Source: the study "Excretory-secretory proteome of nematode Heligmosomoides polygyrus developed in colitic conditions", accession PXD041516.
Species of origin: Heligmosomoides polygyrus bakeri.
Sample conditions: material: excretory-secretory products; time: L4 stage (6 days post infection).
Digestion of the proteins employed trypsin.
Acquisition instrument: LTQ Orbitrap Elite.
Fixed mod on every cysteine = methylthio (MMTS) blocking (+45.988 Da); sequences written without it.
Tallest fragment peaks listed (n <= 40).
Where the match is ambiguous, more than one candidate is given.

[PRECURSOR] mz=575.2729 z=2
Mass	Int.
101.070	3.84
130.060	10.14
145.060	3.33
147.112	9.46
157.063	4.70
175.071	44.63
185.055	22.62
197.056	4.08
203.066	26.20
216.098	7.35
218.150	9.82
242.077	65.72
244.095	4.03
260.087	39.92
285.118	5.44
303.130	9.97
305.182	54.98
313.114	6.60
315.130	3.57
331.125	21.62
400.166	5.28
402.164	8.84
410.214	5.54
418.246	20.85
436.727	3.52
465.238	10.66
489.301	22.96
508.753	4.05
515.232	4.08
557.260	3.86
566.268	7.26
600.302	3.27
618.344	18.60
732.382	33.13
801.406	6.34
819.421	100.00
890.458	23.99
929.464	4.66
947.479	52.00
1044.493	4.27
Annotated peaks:
| m/z | ion |
|---|---|
| 147.112 | y1 +K |
| 218.150 | y2 +A |
| 305.182 | y3 +S |
| 489.301 | y5 +AI |
| 618.344 | y6 +E |
| 732.382 | y7 +N |
| 819.421 | y8 +S |
| 410.214 | y8++ |
| 890.458 | y9 +A |
| 947.479 | y10 +G |
| 203.066 | b2 +DS |
| 260.087 | b3 +G |
| 331.125 | b4 +A |
| 801.406 | y8-H2O |
| 436.727 | y9-H2O++ |
| 929.464 | y10-H2O |
| 465.238 | y10-H2O++ |
| 508.753 | y11-H2O++ |
| 185.055 | b2-H2O |
| 242.077 | b3-H2O |
| 313.114 | b4-H2O |
| 175.071 | a2 |
| 303.130 | a4 |
| 566.268 | prec-H2O++ |
| 145.060 | internal SG |
| 216.098 | internal SGA |
| 315.130 | internal NEA |
| 402.164 | internal ASNE |
Proposed sequence: DSGASNEAISAK
Conf.: 99%
Chemical formula: C45H76N14O21
Calculated mass: 1148.5309 Da
Intensity explained: 89%
Backbone bonds with an ion: 9 of 11
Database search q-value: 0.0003
Protein: F-BAR domain-containing protein (HPBE_LOCUS9834, A0A3P7ZEG5)
Measured neutral mass: 1148.531 Da
Order taken from the database: D1-S2, A8-I9